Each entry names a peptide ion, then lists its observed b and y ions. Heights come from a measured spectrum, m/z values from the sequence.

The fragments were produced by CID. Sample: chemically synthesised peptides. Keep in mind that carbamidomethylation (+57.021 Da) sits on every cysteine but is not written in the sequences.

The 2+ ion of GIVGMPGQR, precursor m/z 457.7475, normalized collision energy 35
372.695 <100.0> y7^2+
645.314 <72.8> y6
744.382 <24.5> y7
270.181 <20.4> b3
588.292 <16.8> y5
175.119 <10.6> y1
171.113 <10.4> b2
327.203 <10.4> b4
429.237 <5.8> y8^2+
360.199 <4.6> y3
740.376 <2.6> b8
555.296 <2.4> b6
303.178 <1.7> y2
229.130 <0.9> y4^2+
612.317 <0.8> b7
294.650 <0.7> y5^2+
857.466 <0.1> y8
458.243 <0.1> b5

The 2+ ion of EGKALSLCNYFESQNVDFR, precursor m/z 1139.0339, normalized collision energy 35
865.416 <100.0> y7
1578.664 <94.3> y12
1955.880 <85.5> b17
1778.780 <80.7> y14
1074.513 <66.6> y18^2+
994.459 <54.3> y8
1418.634 <50.7> y11
1046.002 <42.1> y17^2+
1691.748 <41.1> y13
1304.591 <40.7> y10
1412.651 <32.7> b12
1891.864 <27.2> y15
650.326 <27.1> y5
322.187 <24.2> y2
437.214 <20.5> y3
1962.901 <18.9> y16
1840.853 <18.0> b16
973.477 <17.5> b9
778.384 <16.3> y6
499.287 <13.6> b5
1283.609 <13.6> b11
1627.742 <13.2> b14
699.404 <10.8> b7
536.283 <8.9> y4
859.434 <8.5> b8
1141.527 <7.2> y9
586.320 <6.9> b6
1741.785 <6.6> b15
1499.683 <6.5> b13
1051.978 <4.8> b18^2+
386.203 <3.8> b4
889.894 <3.3> y14^2+
981.954 <2.8> y16^2+
789.836 <2.5> y12^2+
920.930 <2.0> b16^2+
750.345 <1.8> b13^2+
642.308 <1.4> b11^2+
814.375 <1.3> b14^2+
871.396 <1.1> b15^2+
706.829 <1.0> b12^2+
846.378 <0.9> y13^2+
571.267 <0.9> y9^2+
946.436 <0.7> y15^2+
487.242 <0.6> b9^2+
978.444 <0.6> b17^2+

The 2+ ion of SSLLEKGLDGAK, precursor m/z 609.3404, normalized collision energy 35
817.441 <100.0> y8
560.304 <96.1> y6
688.399 <81.7> y7
943.509 <80.0> b9
522.308 <72.5> y10^2+
930.525 <58.9> y9
275.171 <56.2> y3
465.766 <36.6> y9^2+
565.824 <18.1> y11^2+
288.155 <16.8> b3
1071.568 <15.6> b11
530.282 <14.6> b5
401.239 <11.6> b4
390.198 <10.9> y4
828.483 <9.8> b8
1043.609 <9.5> y10
503.282 <8.4> y5
715.398 <6.1> b7
658.377 <4.7> b6
1000.531 <2.6> b10
409.224 <2.5> y8^2+
472.258 <2.1> b9^2+
218.150 <2.1> y2
536.288 <2.0> b11^2+
358.203 <1.3> b7^2+
175.071 <0.4> b2
1130.642 <0.2> y11